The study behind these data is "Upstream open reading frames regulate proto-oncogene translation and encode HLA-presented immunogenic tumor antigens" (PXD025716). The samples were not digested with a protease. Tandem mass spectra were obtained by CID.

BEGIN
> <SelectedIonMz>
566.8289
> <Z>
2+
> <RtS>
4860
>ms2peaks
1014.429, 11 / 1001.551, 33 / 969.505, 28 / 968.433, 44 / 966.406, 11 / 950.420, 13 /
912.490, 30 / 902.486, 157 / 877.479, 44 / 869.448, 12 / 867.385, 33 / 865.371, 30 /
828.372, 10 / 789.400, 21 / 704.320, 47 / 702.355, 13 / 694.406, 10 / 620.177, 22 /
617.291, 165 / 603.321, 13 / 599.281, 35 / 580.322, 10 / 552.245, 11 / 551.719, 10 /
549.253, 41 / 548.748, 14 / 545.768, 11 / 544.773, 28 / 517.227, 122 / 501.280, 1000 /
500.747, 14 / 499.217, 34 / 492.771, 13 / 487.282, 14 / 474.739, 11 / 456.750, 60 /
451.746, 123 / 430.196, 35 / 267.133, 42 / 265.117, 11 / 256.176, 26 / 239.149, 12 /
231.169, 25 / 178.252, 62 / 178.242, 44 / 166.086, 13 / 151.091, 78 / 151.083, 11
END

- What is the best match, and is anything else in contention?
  {"VRPSYWLVL": 0.99}

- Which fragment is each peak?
  231.169	y2
877.479	y7
256.176	b2
603.321	b5
789.400	b6
902.486	b7
451.746	b7^2
1001.551	b8
501.280	b8^2
239.149	b2-NH3
492.771	b8-NH3^2
Probable second peptide in the scan: TWTEVSYTF, charge 2, m/z 567.26; its peaks: y1 166.086, y2 267.133, y3 430.196, y4 517.227, b5 617.291, b6 704.320, b7 867.385, b8 968.433